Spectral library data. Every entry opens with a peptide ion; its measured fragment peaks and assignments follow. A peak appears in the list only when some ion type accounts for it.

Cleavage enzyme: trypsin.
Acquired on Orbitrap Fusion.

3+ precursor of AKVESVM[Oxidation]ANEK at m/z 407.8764
129.102	98	y1-H2O
130.085	12	y1-NH3
141.101	7	b3-H2O 2+
147.112	18	y1
183.112	6	b2-NH3
186.086	8	AN internal
200.139	24	b2
201.123	17	VE-CO internal
219.079	11	M[Oxidation]A internal
229.117	16	VE internal
244.092	9	NE internal
258.144	22	b5 2+
272.639	41	y5-CH4SO 2+
276.156	19	y2
281.197	7	b3-H2O
298.138	7	VES-H2O internal
299.206	7	b3
304.638	7	y5 2+
315.128	6	ANE internal
316.150	9	VES internal
333.123	6	M[Oxidation]AN internal
373.172	12	y3-NH3
386.543	12	prec-CH4SO 3+
390.198	30	y3
428.248	8	b4
461.235	89	y4
462.165	5	M[Oxidation]ANE internal
497.272	36	b5-H2O
515.282	42	b5
544.272	74	y5-CH4SO
596.339	16	b6-H2O
608.270	100	y5
614.350	25	b6
730.372	21	y7-CH4SO
794.372	8	y7
859.417	7	y8-CH4SO
Certainty: 0.99

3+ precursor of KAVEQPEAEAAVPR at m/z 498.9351
175.118	15	y1
199.108	11	PE-CO internal
201.087	21	EA internal
227.102	27	PE internal
255.145	16	y2-NH3
272.172	44	y2
298.140	13	PEA internal
299.207	12	b3
371.241	28	y3
391.707	9	b7 2+
410.240	10	b4-H2O
442.278	73	y4
470.250	16	y9 2+
513.315	100	y5
538.301	11	b5-H2O
539.285	16	b5-NH3
556.310	66	b5
624.344	10	y6-H2O
642.359	54	y6
713.397	76	y7
782.406	36	b7
853.443	30	b8
982.484	19	b9
Certainty: 0.99

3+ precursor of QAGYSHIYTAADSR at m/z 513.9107
136.075	45	Y immonium
172.107	8	a2
175.119	22	y1
183.076	8	b2-NH3
225.098	11	SH internal
262.151	100	y2
313.638	39	b6-H2O 2+
338.182	8	SHI internal
370.180	20	b7-H2O 2+
377.178	18	y3
448.215	32	y4
451.712	10	b8-H2O 2+
507.908	30	prec-H2O 3+
517.257	9	y9 2+
519.252	41	y5
560.773	10	y10 2+
620.299	56	y6
626.273	35	b6-H2O
627.258	21	b6-NH3
630.784	11	b12-H2O 2+
670.814	22	y12 2+
706.335	9	y13 2+
739.350	7	b7-H2O
740.337	25	b7-NH3
765.355	6	y7-H2O
783.362	81	y7
896.445	24	y8
903.396	13	b8-NH3
Certainty: 0.99